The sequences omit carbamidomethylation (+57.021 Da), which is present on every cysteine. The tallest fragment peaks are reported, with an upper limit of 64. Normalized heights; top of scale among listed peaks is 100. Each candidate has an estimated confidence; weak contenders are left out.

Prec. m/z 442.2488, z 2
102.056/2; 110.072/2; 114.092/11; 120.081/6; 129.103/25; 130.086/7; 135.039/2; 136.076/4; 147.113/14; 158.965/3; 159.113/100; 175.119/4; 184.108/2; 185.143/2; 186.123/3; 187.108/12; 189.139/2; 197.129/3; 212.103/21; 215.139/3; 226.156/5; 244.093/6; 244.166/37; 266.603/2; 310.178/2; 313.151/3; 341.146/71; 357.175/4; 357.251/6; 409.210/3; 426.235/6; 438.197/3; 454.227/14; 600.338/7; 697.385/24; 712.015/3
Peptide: SVPNEIPK
P(correct): 0.99
Modified residues: none; Formula: C39H66N10O13; Calculated monoisotopic mass: 882.4811 Da; Precursor mass error: +2.2 ppm; Matched intensity: 85%; Cleavages seen: 5 of 7; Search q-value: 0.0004
Identified fragments:
102.056/2 "Imm-E"; 110.072/2 "?"; 114.092/11 "?"; 120.081/6 "?"; 129.103/25 "y1-H2O"; 130.086/7 "y1-NH3"; 135.039/2 "?"; 136.076/4 "?"; 147.113/14 "y1"; 158.965/3 "?"; 159.113/100 "a2"; 175.119/4 "?"; 184.108/2 "PN-CO internal"; 185.143/2 "?"; 186.123/3 "?"; 187.108/12 "b2"; 189.139/2 "?"; 197.129/3 "VP internal"; 212.103/21 "PN internal"; 215.139/3 "?"; 226.156/5 "y2-H2O"; 244.093/6 "NE internal"; 244.166/37 "y2"; 266.603/2 "?"; 310.178/2 "?"; 313.151/3 "?"; 341.146/71 "PNE internal"; 357.175/4 "NEI internal"; 357.251/6 "y3"; 409.210/3 "?"; 426.235/6 "?"; 438.197/3 "?"; 454.227/14 "PNEI internal"; 600.338/7 "y5"; 697.385/24 "y6"; 712.015/3 "?"

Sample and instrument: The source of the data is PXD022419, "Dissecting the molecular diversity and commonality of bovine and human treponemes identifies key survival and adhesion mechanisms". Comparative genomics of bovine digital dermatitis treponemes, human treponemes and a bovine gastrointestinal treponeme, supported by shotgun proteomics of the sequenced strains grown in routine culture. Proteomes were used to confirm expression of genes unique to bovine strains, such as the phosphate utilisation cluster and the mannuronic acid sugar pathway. Conditions of this sample: organism: Treponema pedis; material: cell pellet. The digestion used trypsin. Note that the instrument was Q Exactive.